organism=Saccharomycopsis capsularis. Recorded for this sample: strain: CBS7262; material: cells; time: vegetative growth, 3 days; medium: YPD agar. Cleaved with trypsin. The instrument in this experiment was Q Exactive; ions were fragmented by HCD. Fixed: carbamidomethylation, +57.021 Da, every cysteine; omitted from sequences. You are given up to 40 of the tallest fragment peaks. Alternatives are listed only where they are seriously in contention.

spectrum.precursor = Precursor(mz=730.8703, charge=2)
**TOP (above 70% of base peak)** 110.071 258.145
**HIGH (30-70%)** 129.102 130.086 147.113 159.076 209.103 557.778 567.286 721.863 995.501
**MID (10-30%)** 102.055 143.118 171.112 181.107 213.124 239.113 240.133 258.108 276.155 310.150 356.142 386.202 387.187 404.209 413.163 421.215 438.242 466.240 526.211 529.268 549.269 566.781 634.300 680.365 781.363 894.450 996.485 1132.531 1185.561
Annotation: -
First choice: unassigned
Measured neutral mass: 1459.726 Da